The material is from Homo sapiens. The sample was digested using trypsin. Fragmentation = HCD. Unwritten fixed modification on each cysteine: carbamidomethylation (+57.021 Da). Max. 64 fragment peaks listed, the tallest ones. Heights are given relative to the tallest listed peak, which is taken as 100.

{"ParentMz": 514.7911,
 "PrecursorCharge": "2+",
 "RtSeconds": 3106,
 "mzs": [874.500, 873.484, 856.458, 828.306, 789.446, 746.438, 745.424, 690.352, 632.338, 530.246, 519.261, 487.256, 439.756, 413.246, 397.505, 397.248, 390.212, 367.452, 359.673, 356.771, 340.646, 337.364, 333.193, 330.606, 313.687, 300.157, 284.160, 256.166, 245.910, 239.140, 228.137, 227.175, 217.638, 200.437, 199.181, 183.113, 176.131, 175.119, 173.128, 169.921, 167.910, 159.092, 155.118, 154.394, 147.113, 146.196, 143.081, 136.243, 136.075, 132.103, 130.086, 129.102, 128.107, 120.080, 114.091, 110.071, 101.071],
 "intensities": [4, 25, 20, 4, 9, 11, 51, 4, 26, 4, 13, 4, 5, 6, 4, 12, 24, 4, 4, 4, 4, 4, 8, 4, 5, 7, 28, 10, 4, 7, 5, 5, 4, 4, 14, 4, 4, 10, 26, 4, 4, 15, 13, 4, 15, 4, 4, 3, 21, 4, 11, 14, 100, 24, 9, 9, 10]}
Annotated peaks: 147.11: y(1) | 333.19: y(2) | 390.21: y(3) | 519.26: y(4) | 632.34: y(5) | 745.42: y(6) | 873.48: y(7) | 284.16: b(2) | 397.25: b(3) | 129.10: y(1)-H2O | 130.09: y(1)-NH3 | 856.46: y(7)-NH3 | 128.11: a(1) | 256.17: a(2) | 199.18: internal IL-CO | 227.18: internal IL | 300.16: internal LEG | 101.07: Q immonium | 159.09: W immonium
Sequence: (ac)-IQILEGWK
Reliability: very strong
Competing matches: none found
Mods: acetylation on the N-terminus
Error: -2.5 ppm
Explained intensity: 62%
Protein: NAD(P)H dehydrogenase [quinone] 1 (NQO1, P15559)
Precursor neutral mass: 1027.568 Da
Order taken from the database: none